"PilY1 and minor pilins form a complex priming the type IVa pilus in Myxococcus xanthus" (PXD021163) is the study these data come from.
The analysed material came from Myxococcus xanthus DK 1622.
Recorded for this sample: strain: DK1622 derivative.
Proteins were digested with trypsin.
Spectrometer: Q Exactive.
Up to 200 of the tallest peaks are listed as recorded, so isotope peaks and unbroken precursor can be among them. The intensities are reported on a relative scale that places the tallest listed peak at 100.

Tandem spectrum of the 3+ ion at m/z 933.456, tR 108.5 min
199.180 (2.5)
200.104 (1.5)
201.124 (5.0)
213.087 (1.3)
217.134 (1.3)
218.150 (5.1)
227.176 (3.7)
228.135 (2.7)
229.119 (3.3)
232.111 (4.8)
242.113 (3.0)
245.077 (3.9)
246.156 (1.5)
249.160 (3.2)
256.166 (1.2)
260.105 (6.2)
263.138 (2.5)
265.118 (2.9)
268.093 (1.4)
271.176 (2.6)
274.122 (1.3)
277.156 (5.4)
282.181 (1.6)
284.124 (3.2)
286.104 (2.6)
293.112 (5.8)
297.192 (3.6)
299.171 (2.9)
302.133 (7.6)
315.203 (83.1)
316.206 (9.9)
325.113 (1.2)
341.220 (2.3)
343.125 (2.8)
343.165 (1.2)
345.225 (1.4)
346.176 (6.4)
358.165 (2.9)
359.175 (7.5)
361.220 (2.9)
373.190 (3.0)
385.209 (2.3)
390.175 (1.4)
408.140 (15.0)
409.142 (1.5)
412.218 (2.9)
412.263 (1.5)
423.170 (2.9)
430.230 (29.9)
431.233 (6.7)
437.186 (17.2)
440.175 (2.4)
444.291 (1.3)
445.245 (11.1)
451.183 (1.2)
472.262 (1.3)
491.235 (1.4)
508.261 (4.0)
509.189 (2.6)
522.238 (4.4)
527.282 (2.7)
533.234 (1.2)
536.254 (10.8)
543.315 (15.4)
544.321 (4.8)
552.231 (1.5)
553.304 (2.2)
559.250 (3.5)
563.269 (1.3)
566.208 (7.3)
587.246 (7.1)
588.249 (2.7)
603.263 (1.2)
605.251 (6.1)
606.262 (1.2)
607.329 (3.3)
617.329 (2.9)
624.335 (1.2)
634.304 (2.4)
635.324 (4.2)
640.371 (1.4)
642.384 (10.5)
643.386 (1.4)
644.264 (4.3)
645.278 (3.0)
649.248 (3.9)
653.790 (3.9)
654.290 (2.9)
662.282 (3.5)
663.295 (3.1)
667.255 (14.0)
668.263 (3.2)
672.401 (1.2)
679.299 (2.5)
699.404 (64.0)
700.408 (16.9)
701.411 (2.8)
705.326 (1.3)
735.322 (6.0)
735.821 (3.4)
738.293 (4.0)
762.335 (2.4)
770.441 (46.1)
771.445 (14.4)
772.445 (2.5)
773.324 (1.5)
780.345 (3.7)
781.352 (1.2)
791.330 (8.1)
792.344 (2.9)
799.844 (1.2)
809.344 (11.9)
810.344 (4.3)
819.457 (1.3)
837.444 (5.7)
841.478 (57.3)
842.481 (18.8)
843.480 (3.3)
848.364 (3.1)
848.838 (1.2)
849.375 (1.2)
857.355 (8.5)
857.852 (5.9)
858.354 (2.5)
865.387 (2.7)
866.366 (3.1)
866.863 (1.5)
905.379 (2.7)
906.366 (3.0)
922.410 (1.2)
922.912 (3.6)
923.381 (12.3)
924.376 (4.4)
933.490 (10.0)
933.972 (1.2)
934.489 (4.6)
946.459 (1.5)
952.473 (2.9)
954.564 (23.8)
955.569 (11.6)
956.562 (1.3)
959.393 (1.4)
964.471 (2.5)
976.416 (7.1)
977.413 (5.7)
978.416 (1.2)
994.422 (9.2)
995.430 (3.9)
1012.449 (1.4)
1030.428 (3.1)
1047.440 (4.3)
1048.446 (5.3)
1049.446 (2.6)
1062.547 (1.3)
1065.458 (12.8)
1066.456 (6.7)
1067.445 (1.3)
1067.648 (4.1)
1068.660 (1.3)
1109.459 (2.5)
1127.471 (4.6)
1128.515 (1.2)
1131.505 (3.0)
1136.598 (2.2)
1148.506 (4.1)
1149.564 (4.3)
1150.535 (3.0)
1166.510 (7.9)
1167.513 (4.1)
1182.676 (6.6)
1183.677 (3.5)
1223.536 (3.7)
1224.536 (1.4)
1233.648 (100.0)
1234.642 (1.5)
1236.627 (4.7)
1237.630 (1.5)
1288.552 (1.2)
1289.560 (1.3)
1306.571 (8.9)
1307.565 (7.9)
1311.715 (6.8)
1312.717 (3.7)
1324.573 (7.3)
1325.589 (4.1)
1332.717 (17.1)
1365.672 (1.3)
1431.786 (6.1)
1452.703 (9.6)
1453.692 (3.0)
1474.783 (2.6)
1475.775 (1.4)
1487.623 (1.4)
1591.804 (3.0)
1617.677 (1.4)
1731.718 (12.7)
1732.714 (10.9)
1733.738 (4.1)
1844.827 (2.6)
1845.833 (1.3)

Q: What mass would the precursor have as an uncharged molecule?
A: In daltons, 2797.346, from (m/z − 1.00728) × 3.

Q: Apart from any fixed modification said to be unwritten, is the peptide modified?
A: No modifications to list.

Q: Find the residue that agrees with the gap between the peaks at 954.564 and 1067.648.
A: The gap equals 113.084 and corresponds to leucine or isoleucine (L/I), which has a residue mass of 113.084.

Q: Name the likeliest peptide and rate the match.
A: ESSGPFGFNAATGTYEDLLAAGVIDPAK (99%)

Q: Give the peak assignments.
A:
mz,ion
199.180,int LL-CO
200.104,int AAG
201.124,y2-NH3
213.087,int DP
218.150,y2
227.176,int LL
228.135,int AGV
229.119,int DL
242.113,int SGP
245.077,int ED
256.166,int LAA
265.118,int TY
284.124,int DPA
286.104,b3-H2O
293.112,int YE
297.192,y3-H2O
299.171,int AAGV
315.203,y3
316.206,y3 13C
341.220,int AGVI
343.125,b4-H2O
385.209,int GVID
390.175,int GFNA
408.140,int YED
409.142,int YED 13C
412.218,y4-H2O
430.230,y4
431.233,y4 13C
440.175,b5-H2O
451.183,int GTYE
509.189,int TYED
543.315,y5
544.321,y5 13C
587.246,b6-H2O
588.249,b6-H2O 13C
605.251,b6
642.384,y6
643.386,y6 13C
644.264,b7-H2O
662.282,b7
699.404,y7
700.408,y7 13C
701.411,y7 13C2
770.441,y8
771.445,y8 13C
772.445,y8 13C2
781.352,a8
791.330,b8-H2O
809.344,b8
810.344,b8 13C
841.478,y9
842.481,y9 13C
843.480,y9 13C2
905.379,b9-H2O
906.366,b9-NH3
923.381,b9
954.564,y10
955.569,y10 13C
976.416,b10-H2O
977.413,b10-H2O 13C
978.416,b10-H2O 13C2
994.422,b10
995.430,b10 13C
1047.440,b11-H2O
1048.446,b11-NH3
1049.446,b11-NH3 13C
1065.458,b11
1066.456,b11 13C
1067.648,y11
1068.660,y11 13C
1148.506,b12-H2O
1166.510,b12
1167.513,b12 13C
1182.676,y12
1183.677,y12 13C
1223.536,b13
1224.536,b13 13C
1306.571,b14-H2O
1307.565,b14-H2O 13C
1311.715,y13
1312.717,y13 13C
1324.573,b14
1474.783,y14
1475.775,y14 13C
1731.718,b17
1732.714,b17 13C

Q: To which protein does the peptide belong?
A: Chaperonin GroEL 2 (groEL2, Q1D2S1), residues 469 to 496.

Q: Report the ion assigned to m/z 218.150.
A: That's y2 at m/z 218.150, in other words the last 2 residues (AK), charge 1+.

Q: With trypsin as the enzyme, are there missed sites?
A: No missed cleavages.

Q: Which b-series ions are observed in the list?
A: b6, b7, b8, b9, b10, b11, b12, b13, b14 and b17.